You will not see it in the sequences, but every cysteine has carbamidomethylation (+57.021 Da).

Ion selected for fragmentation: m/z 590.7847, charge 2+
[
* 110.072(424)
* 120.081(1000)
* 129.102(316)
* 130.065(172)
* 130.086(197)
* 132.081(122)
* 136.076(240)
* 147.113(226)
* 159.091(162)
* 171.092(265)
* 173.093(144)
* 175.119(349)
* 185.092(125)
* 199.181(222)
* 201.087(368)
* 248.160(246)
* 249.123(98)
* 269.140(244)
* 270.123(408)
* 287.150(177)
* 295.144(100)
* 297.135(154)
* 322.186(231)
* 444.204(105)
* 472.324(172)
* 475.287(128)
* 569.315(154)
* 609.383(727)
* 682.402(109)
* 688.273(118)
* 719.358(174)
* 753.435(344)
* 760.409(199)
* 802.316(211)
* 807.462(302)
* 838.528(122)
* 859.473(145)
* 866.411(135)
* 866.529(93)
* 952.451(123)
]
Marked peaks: 147.113 (y1) | 248.160 (y2) | 475.287 (y4) | 719.358 (y6) | 866.411 (y7) | 129.102 (y1-H2O) | 130.086 (y1-NH3) | 297.135 (b2-H2O) | 444.204 (b3-H2O) | 688.273 (b5-H2O) | 802.316 (b6-H2O) | 287.150 (a2) | 120.081 (immonium F) | 159.091 (immonium W)
Best candidate: QWFEDNLTK
Certainty: 0.99
Mods: none
Precursor mass error: -1.0 ppm
Matched intensity: 36%
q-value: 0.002
From protein: Aha1 domain-containing protein (NCU04087, Q7RWM2)
Neutral mass: 1179.555 Da

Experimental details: This sample is of Neurospora crassa origin. Proteins were digested with trypsin. Instrument for these spectra: Q Exactive.